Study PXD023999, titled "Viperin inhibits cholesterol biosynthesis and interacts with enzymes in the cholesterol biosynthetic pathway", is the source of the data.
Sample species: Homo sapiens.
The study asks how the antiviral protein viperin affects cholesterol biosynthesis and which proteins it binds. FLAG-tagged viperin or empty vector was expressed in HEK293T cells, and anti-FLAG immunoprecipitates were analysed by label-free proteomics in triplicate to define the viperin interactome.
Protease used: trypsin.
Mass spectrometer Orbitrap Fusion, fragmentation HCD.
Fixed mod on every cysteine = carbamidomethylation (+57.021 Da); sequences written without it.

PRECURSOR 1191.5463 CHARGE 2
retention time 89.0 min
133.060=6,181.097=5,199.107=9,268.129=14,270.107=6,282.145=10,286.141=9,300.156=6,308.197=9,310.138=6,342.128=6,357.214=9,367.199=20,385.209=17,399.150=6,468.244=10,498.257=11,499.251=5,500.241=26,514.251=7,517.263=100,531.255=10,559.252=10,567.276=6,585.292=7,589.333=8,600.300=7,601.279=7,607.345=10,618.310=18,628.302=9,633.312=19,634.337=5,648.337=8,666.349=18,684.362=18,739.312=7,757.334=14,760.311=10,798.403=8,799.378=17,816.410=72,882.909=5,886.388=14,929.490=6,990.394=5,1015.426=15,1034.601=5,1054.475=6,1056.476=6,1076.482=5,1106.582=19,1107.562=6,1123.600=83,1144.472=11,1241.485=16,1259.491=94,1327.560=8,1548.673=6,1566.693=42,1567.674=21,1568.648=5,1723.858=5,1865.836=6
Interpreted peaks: 133.060 = y1 +N | 517.263 = y5 | 618.310 = y6 +T | 816.410 = y8 +PT | 929.490 = y9 +L | 1123.600 = y11 +PP | 270.107 = b3 +GPD | 399.150 = b4 +E | 628.302 = b6 +TK | 757.334 = b7 +E | 886.388 = b8 +E | 1015.426 = b9 +E | 1144.472 = b10 +E | 1259.491 = b11 +D | 1566.693 = b14 +PPL | 882.909 = b16^2+ +PT | 1865.836 = b17 +T | 499.251 = y5-H2O | 500.241 = y5-NH3 | 600.300 = y6-H2O | 601.279 = y6-NH3 | 798.403 = y8-H2O | 799.378 = y8-NH3 | 1106.582 = y11-NH3 | 739.312 = b7-H2O | 1241.485 = b11-H2O | 1548.673 = b14-H2O | 181.097 = int(PT-H2O) | 199.107 = int(PT) | 268.129 = int(PTS-H2O) | 282.145 = int(PTT-H2O) | 286.141 = int(PTS) | 300.156 = int(PTT) | 308.197 = int(PPL) | 310.138 = int(DPP) | 342.128 = int(PDE) | 385.209 = int(PTSV) | 498.257 = int(PTTPT) | 585.292 = int(PTTPTS) | 607.345 = int(PPLPTT)
Ranking:
  GPDETKEEEEDPPLPTTPTSVN	99%
PTMs: none
Mass error: +0.9 ppm
Bond coverage: 13 of 21
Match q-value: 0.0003
Peptide ends: one end was not made by the enzyme